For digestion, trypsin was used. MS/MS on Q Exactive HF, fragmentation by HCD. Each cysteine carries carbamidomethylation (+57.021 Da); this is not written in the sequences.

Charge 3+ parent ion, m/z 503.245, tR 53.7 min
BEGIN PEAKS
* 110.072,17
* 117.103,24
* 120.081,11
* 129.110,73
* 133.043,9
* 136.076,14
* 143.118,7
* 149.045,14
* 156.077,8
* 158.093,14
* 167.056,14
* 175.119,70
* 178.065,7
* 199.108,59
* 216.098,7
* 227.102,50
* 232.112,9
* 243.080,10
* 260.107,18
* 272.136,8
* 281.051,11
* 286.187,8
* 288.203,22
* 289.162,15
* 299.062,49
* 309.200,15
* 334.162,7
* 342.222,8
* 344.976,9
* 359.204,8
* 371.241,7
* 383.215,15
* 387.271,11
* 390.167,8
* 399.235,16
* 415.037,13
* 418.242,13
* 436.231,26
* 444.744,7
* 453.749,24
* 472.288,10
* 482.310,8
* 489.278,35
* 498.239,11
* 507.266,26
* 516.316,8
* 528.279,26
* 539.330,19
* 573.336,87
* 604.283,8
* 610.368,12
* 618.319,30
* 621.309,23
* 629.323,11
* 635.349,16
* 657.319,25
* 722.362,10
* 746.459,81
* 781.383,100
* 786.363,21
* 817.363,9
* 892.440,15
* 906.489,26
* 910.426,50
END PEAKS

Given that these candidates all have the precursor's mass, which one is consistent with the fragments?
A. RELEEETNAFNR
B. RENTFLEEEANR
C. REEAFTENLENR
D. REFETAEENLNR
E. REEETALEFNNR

Best fit: A
Counting the matched b and y ions gives 10 for A, 2 for B, 2 for C, 2 for D and 2 for E.

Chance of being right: 0.99
Interpreted peaks:
ion	m/z
y1	175.12
y4	507.27
y3	436.23
b4	528.28
b5	657.32
y5	621.31
b6	786.36
b3	399.24
y2	289.16
y1-NH3	158.09
imm(F)	120.08
a5	629.32
y6	722.36
y5-NH3	604.28
y2-NH3	272.14
a3	371.24